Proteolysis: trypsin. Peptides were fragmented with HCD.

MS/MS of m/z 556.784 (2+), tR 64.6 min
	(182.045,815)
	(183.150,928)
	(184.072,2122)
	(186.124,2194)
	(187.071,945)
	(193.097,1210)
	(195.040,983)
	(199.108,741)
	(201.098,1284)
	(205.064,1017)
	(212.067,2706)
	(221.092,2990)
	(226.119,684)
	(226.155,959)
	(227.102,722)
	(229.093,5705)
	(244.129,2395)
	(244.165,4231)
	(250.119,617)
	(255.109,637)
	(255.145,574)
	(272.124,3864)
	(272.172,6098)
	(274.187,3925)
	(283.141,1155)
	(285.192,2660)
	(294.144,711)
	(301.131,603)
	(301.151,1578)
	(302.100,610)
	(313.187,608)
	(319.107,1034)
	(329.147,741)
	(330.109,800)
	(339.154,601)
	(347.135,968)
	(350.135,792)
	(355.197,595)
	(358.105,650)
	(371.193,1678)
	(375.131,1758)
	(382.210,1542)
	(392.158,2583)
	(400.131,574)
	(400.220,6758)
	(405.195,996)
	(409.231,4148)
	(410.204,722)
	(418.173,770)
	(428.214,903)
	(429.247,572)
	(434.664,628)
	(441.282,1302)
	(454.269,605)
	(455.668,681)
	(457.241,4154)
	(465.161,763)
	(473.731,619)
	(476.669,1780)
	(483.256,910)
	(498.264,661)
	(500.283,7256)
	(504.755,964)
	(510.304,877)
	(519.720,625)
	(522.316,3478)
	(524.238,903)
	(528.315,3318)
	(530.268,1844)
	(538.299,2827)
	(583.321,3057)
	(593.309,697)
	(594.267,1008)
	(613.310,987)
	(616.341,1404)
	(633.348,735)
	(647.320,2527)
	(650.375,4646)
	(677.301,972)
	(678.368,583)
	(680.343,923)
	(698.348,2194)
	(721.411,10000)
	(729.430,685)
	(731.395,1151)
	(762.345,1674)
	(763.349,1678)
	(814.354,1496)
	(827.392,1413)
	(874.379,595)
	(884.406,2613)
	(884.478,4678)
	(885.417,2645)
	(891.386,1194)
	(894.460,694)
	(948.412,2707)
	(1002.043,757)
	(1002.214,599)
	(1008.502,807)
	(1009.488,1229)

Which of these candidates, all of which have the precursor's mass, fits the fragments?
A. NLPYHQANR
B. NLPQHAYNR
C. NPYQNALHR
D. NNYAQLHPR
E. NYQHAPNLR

D (NNYAQLHPR).

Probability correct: 0.99
Peak labels: {"272.17": "y_2", "409.23": "y_3", "522.32": "y_4", "650.38": "y_5", "721.41": "y_6", "884.48": "y_7", "229.09": "b_2", "392.16": "b_3", "255.15": "y_2-NH3", "633.35": "y_5-NH3", "212.07": "b_2-NH3", "375.13": "b_3-NH3", "201.10": "a_2", "313.19": "int AQL"}